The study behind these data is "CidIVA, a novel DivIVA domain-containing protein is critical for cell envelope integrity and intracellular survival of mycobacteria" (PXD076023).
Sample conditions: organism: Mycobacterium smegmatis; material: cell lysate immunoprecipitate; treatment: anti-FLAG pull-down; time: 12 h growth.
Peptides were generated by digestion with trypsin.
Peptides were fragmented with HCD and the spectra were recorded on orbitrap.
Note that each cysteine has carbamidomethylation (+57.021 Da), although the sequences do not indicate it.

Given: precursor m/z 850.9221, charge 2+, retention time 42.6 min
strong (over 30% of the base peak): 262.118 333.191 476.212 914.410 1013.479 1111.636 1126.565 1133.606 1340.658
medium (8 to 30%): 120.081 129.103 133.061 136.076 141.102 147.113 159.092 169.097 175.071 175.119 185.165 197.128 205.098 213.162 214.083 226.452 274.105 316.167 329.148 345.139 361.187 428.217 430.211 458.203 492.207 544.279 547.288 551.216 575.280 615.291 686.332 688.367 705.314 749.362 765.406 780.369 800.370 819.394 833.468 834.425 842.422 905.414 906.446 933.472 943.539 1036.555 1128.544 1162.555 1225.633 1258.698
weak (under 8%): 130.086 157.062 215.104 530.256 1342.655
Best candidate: FGGVDVLVNNAGYGYR
Certainty: 99%
PTMs: none
Cleavages seen: 11 of 15
Measured neutral mass: 1699.830 Da
Residues whose order the peaks leave open: F1-G2, G12-Y15
Peak identities: 120.08: imm(F), 136.08: imm(Y), 175.12: y1, 185.17: int. VL-CO, 205.10: b2, 213.16: int. VL, 215.10: int. VD, 262.12: b3, 329.15: int. GGVD, 333.19: a4, 361.19: b4, 458.20: b5-H2O, 476.21: b5, 547.29: a6, 575.28: b6, 615.29: y5, 686.33: y6, 688.37: b7, 800.37: y7, 914.41: y8, 1013.48: y9, 1126.57: y10, 1225.63: y11, 1340.66: y12